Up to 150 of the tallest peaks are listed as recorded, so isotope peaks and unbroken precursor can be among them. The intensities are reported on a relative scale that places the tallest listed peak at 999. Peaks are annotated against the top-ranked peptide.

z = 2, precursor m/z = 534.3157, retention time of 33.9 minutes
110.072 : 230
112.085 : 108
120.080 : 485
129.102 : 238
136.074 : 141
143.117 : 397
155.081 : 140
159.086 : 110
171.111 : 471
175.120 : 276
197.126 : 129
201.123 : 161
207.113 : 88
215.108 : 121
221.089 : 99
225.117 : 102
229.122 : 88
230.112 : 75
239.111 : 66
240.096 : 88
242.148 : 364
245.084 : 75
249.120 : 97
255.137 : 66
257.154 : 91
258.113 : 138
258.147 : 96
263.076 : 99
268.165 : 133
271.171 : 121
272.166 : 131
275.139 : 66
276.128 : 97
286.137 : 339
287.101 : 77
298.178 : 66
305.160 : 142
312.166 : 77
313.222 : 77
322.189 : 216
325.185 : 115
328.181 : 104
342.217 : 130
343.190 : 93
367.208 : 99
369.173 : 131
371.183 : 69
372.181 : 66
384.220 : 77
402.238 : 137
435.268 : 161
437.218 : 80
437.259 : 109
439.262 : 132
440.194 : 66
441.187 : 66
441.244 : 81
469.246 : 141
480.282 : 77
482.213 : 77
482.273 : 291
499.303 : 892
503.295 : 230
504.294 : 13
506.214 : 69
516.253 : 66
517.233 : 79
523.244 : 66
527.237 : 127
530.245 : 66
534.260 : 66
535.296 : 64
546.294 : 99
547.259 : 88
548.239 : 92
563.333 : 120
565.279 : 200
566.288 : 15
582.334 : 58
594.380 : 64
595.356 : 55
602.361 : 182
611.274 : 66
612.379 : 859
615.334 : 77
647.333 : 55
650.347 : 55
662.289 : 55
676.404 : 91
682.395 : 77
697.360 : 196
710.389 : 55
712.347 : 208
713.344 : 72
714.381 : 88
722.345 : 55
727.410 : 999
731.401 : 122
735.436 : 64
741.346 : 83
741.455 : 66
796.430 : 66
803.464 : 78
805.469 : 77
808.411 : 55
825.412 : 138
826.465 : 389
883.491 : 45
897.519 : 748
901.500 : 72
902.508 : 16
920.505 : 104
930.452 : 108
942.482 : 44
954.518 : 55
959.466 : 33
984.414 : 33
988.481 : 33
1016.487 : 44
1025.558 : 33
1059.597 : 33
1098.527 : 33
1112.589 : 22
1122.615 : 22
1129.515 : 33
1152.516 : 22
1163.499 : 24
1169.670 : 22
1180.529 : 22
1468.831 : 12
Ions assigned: 112.09 is imm. R-NH3, 143.12 is a2, 171.11 is b2, 175.12 is y1, 242.15 is b3, 268.17 is int. LPG, 286.14 is int. AVD, 298.18 is y6-NH3^2+, 325.19 is int. PGLG, 402.24 is y4, 482.27 is y5-NH3, 499.30 is y5, 595.36 is y6-NH3, 612.38 is y6, 710.39 is y7-NH3, 727.41 is y7, 826.47 is y8, 897.52 is y9
Interpretation: AVAVDLPGLGR (99%)
Modified residues: none | Formula: C47H82N14O14 | Theoretical neutral mass: 1066.6135 Da | Error: +3.1 ppm | Intensity explained: 39% | Taxon: Oryctolagus cuniculus | Stretches of unproven order: A1-V2, G8-G10

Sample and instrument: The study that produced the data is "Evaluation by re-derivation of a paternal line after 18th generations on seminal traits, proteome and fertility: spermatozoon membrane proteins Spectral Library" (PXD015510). Sample source (organism): Oryctolagus cuniculus cuniculus. Sample conditions: strain: paternal line R; material: spermatozoa. Enzymatic digestion was performed using trypsin. Instrument | TripleTOF 5600.